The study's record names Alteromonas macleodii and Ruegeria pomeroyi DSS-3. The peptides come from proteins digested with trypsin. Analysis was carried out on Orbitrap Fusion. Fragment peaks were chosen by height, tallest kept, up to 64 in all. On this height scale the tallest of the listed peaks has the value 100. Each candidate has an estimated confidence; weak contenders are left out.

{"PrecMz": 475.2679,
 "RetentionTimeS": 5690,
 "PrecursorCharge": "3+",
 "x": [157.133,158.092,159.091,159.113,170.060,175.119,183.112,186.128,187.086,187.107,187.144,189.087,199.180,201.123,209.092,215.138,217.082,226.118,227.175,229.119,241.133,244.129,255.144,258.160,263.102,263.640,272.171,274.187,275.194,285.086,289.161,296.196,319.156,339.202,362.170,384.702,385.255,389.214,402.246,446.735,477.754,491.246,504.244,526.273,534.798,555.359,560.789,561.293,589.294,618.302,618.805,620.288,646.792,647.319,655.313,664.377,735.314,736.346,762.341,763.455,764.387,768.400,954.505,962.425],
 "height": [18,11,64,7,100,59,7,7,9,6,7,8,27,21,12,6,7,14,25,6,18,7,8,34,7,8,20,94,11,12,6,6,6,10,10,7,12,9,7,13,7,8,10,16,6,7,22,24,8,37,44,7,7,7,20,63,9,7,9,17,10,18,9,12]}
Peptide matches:
1. DKLLSVIEHDVR: 0.99
Modifications: none
Molecular formula: C62H106N18O20
Calculated mass: 1422.7831 Da
Mass error: -0.8 ppm
Intensity explained: 27%
Cleavages seen: 8 of 11
Fragment matches:
mz,ion
158.092,y1-NH3
175.119,y1
226.118,b2-H2O
244.129,b2
263.640,y4^2
274.187,y2
319.156,y5-H2O^2
339.202,b3-H2O
384.702,y6^2
389.214,y3
477.754,y8^2
526.273,y4
655.313,y5
768.400,y6
954.505,y8